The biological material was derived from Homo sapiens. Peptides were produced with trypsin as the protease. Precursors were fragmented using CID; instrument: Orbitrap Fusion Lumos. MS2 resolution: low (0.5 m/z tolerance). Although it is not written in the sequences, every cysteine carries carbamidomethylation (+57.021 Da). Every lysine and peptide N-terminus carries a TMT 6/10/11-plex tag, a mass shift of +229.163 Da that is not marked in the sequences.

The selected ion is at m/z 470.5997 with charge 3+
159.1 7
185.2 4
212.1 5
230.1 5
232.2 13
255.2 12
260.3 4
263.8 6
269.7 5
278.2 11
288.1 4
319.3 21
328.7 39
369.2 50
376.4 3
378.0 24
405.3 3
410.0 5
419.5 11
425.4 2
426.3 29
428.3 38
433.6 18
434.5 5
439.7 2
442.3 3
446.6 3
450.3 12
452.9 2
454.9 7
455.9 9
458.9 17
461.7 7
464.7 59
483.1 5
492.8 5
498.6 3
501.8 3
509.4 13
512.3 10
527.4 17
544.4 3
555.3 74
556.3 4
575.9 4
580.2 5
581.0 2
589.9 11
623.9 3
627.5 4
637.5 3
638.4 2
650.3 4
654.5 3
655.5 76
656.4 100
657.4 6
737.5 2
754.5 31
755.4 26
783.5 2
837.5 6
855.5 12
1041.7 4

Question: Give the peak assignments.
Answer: 232.2 y2 +GR, 369.2 y3 +H, 185.2 y3++, 555.3 y4 +W, 278.2 y4++, 656.4 y5 +T, 328.7 y5++, 442.3 y7++ +QV, 492.8 y8++ +T, 426.3 b2 +PV, 527.4 b3 +T, 655.5 b4 +Q, 754.5 b5 +V, 378.0 b5++, 855.5 b6 +T, 428.3 b6++, 1041.7 b7 +W, 589.9 b8++ +H, 509.4 b3-H2O, 637.5 b4-H2O, 837.5 b6-H2O, 419.5 b6-H2O++, 512.3 b7-H2O++, 627.5 a4, 464.7 precursor-H2O+++, 159.1 Imm-W, 556.3 y4 M+1, 657.4 y5 M+1

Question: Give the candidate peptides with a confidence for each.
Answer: PVTQVTWHGR (confident, 99%)